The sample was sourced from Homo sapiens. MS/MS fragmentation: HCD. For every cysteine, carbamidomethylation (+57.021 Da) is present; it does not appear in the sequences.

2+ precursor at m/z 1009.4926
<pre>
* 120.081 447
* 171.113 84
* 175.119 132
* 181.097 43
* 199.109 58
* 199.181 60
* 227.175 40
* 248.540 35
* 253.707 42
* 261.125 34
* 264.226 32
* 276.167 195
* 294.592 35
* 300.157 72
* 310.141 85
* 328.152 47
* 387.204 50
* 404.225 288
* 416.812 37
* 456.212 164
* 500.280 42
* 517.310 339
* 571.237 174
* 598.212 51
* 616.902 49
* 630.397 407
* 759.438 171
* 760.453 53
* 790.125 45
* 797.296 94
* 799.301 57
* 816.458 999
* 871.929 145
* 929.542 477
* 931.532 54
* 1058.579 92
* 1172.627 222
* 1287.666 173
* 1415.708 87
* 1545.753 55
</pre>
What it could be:
  GAFPTEQDNEIGELLQTR (0.99)
Elemental formula: C86H136N24O32 | Error: -2.3 ppm | Matched intensity: 88% | Cleavages seen: 13 of 17 | Source protein: Adenylosuccinate synthetase isozyme 2 (ADSS2, P30520) | Organism: Homo sapiens | Measured neutral mass: 2016.971 Da | Residues whose order the peaks leave open: G1-F3, P4-E6
Annotated peaks: immonium F 120.081; int. IG 171.113; y1+ 175.119; int. PT-H2O 181.097; int. PT 199.109; int. LL-CO 199.181; int. LL 227.175; y2+ 276.167; int. EIG 300.157; int. PTE-H2O 310.141; int. PTE 328.152; y3-NH3+ 387.204; y3+ 404.225; int. PTEQ 456.212; y4-NH3+ 500.280; y4+ 517.310; int. PTEQD 571.237; y5+ 630.397; y6+ 759.438; y7+ 816.458; y15++ 871.929; y8+ 929.542; y9+ 1058.579; y10+ 1172.627; y11+ 1287.666; y12+ 1415.708